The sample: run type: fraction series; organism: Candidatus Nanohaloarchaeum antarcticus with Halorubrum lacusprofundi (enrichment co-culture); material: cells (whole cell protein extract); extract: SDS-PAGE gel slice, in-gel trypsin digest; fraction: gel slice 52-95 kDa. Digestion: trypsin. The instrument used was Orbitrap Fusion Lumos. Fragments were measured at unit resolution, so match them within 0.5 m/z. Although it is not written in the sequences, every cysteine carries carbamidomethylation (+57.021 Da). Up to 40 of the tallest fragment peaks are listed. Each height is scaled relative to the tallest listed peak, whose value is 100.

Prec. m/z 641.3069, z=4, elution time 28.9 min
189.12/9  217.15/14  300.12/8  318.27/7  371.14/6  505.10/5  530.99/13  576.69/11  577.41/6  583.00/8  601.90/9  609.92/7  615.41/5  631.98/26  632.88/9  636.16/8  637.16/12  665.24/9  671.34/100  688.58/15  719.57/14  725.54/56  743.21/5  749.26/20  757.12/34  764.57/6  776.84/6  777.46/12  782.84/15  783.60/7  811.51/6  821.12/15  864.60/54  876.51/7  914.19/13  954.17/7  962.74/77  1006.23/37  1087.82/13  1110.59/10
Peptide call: SETAYSPVSQHLSDIETAREEGR
Confidence: confident, 99%
Modified residues: none
Molecular formula: C106H168N32O42
Mass error: -0.3 ppm
Intensity explained: 81%
Bond coverage: 12 of 22
Neutral mass: 2561.198 Da
Order not fixed by the main ion series: S1-E2, S13-D14, I15-R23
Fragment assignments:
530.99	y9^2+
631.98	y11^2+
688.58	y12^2+
757.12	y13^2+
505.10	y13^3+
821.12	y14^2+
864.60	y15^2+
576.69	y15^3+
914.19	y16^2+
609.92	y16^3+
962.74	y17^2+
1006.23	y18^2+
671.34	y18^3+
1087.82	y19^2+
725.54	y19^3+
749.26	y20^3+
782.84	y21^3+
217.15	b2
318.27	b3
300.12	b3-H2O
371.14	b4-H2O
189.12	a2
637.16	parent-H2O^4+